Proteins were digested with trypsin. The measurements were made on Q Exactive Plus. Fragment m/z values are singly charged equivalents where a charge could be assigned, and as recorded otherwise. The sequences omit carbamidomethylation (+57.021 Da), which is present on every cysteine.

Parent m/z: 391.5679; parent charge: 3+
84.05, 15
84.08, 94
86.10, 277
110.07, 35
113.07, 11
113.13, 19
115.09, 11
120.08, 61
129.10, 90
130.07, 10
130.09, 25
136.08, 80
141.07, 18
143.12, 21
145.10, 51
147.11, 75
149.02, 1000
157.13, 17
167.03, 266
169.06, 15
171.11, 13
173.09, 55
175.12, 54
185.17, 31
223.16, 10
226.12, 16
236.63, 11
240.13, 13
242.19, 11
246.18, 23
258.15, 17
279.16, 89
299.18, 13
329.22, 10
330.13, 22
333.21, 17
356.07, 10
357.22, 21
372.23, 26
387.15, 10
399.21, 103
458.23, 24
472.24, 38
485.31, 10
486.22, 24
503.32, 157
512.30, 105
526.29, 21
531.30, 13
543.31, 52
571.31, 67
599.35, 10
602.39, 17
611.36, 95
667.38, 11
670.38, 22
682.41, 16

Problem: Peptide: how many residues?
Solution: 11 residues.

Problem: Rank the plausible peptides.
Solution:
  LKDDVVIGSVK	99%

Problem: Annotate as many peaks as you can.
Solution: 84.08 [immonium K-NH3], 86.10 [immonium L/I], 129.10 [y1-H2O], 130.09 [y1-NH3], 147.11 [y1], 236.63 [b4++], 240.13 [internal-IGS-H2O], 242.19 [b2], 246.18 [y2], 258.15 [internal-IGS], 329.22 [a3], 330.13 [internal-DDV], 333.21 [y3], 357.22 [b3], 372.23 [y4-H2O], 458.23 [internal-KDDV], 472.24 [b4], 485.31 [y5-H2O], 503.32 [y5], 543.31 [a5], 571.31 [b5], 602.39 [y6], 670.38 [b6]

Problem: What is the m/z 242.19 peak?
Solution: At m/z 242.19 the ion is b2, which denotes the first 2 residues (LK), charge 1+.

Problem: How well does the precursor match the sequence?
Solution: Computed m/z 391.5677, giving +0.5 ppm error.

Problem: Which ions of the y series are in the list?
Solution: y1, y2, y3, y5 and y6.